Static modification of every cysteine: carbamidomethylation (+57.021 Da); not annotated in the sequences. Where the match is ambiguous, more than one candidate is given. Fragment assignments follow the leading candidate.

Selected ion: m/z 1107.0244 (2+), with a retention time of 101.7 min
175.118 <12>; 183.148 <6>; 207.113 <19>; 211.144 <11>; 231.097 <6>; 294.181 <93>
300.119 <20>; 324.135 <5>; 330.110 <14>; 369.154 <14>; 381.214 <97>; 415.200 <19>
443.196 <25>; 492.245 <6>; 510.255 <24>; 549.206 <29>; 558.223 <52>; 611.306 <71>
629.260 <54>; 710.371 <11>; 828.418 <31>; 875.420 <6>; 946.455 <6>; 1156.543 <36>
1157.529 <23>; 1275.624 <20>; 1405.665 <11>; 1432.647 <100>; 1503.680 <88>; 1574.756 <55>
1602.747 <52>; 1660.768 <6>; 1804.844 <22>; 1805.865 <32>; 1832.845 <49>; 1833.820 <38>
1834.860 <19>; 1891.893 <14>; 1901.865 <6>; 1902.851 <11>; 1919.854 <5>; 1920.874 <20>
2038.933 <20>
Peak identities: [(231.097, "int(TE)"), (294.181, "y2"), (330.110, "b3"), (381.214, "y3"), (415.200, "a4"), (443.196, "b4"), (492.245, "y4-H2O"), (510.255, "y4"), (558.223, "b5"), (611.306, "y5"), (629.260, "b6"), (710.371, "y6"), (828.418, "y14++"), (1432.647, "b12"), (1503.680, "b13"), (1574.756, "a14"), (1602.747, "b14"), (1804.844, "a16"), (1832.845, "b16"), (1901.865, "b17-H2O"), (1902.851, "b17-NH3"), (1919.854, "b17")]
Leading candidate: (-17.03)-QSMLDAIEREFEAVTESFK (confidence 99%)
Mods: cyclisation to pyroglutamate on the N-terminus; Theoretical neutral mass: 2212.0358 Da; Precursor error: -0.7 ppm; Share of listed intensity explained: 71%; Precursor neutral mass: 2212.034 Da; Stretches of unproven order: Q1-M3, I7-E12, F18-K19

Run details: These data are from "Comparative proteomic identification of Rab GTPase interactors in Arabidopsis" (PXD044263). Material from Arabidopsis thaliana was analysed. Conditions of this sample: strain: Col-0; material: roots; treatment: naphthyl acetic acid; dose: 5 µM; time: 3 days after treatment (17 days growth); medium: 0.3x Murashige and Skoog, 1% sucrose, liquid; extract: anti-GFP co-immunoprecipitation of crosslinked microsomes. Proteins were cut into peptides with trypsin. The mass spectrometer used for acquisition was Q Exactive.